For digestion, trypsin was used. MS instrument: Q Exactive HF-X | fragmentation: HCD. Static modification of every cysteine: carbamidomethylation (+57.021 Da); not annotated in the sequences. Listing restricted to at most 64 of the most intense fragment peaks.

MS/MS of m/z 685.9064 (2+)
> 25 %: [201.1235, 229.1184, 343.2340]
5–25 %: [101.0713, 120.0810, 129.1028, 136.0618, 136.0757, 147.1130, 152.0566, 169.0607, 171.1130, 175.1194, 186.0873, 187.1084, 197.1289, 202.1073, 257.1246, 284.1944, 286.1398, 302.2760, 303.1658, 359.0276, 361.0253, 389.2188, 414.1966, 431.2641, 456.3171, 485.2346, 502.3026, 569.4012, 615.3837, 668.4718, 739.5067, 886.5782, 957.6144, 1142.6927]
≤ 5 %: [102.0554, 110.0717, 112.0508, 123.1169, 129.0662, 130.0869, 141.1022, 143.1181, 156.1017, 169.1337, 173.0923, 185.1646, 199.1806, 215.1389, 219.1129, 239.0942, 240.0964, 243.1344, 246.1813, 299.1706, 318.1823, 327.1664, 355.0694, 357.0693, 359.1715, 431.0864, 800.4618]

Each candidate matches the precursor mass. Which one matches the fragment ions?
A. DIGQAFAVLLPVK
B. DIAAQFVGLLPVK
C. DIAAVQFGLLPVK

DIGQAFAVLLPVK, candidate A. Matched b and y ions by option: 14 for A, 7 for B and 7 for C.

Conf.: 0.99
What each peak is: a2 = 201.1235 | y3 = 343.2340 | b2 = 229.1184 | y9 = 957.6144 | y8 = 886.5782 | internal-GQ = 186.0873 | y7 = 739.5067 | imm(F) = 120.0810 | y4 = 456.3171 | y1 = 147.1130 | y11 = 1142.6927 | y5 = 569.4012 | y6 = 668.4718 | internal-GQA = 257.1246 | imm(Q) = 101.0713 | internal-PV = 197.1289 | y1-H2O = 129.1028 | b3 = 286.1398 | b5 = 485.2346 | internal-AVL = 284.1944 | b4 = 414.1966 | internal-AFAV = 389.2188 | internal-IG = 171.1130 | internal-FAVL = 431.2641 | internal-PV-CO = 169.1337 | internal-FAV = 318.1823 | internal-IGQ = 299.1706 | y1-NH3 = 130.0869 | y2 = 246.1813 | internal-AF = 219.1129 | internal-IG-CO = 143.1181